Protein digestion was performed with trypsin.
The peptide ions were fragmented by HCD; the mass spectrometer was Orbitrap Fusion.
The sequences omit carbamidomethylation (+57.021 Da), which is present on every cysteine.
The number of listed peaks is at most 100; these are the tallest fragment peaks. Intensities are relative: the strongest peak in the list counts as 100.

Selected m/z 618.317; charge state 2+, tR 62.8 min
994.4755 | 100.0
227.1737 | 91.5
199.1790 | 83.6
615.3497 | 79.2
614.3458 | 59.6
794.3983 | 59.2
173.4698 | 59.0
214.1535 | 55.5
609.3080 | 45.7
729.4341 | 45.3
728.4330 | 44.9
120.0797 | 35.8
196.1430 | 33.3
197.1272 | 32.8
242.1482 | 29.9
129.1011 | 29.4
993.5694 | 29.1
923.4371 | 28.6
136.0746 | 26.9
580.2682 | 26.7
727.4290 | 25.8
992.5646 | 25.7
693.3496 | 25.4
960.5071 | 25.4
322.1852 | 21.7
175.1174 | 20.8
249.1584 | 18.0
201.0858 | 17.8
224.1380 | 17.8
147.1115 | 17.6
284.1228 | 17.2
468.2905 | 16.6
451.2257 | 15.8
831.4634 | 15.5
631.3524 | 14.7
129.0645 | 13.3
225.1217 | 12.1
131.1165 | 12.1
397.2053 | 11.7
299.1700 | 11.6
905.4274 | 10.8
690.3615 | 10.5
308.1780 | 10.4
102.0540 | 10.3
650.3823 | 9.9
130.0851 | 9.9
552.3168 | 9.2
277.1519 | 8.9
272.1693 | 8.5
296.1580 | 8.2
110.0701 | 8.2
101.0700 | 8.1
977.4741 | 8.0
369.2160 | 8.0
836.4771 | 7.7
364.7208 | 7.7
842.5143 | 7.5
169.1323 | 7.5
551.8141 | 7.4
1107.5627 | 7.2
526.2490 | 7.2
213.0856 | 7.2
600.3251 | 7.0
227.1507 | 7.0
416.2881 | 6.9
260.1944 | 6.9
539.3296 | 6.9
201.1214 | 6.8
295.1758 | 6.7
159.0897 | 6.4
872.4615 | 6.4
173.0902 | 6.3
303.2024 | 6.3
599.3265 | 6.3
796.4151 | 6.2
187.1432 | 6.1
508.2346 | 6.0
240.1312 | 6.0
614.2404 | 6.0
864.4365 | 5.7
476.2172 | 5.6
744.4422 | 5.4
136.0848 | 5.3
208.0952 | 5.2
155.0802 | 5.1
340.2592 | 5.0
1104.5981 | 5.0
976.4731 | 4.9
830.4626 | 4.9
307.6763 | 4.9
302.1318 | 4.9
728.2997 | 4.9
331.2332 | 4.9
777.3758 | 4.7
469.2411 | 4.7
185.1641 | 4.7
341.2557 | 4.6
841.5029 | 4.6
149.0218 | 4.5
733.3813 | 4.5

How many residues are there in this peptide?
It contains 10 residues.

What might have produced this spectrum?
  QIAETLEEFR | very strong

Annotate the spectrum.
175.1174 → y1+ +R
322.1852 → y2+ +F
451.2257 → y3+ +E
580.2682 → y4+ +E
693.3496 → y5+ +L
794.3983 → y6+ +T
923.4371 → y7+ +E
994.4755 → y8+ +A
1107.5627 → y9+ +I
242.1482 → b2+ +QI
777.3758 → y6-NH3+
905.4274 → y7-H2O+
976.4731 → y8-H2O+
224.1380 → b2-H2O+
225.1217 → b2-NH3+
295.1758 → b3-H2O+
296.1580 → b3-NH3+
526.2490 → b5-NH3+
101.0700 → a1+
214.1535 → a2+
609.3080 → p-H2O++
284.1228 → internal AET-H2O
302.1318 → internal AET
102.0540 → imm. E
120.0797 → imm. F
Likely also present: IQGVSVYAIGVK [z=2] - y1+ 147.1115, b3+ 299.1700, y3+ 303.2024, y6+ 650.3823, y8+ 836.4771, y10+ 992.5646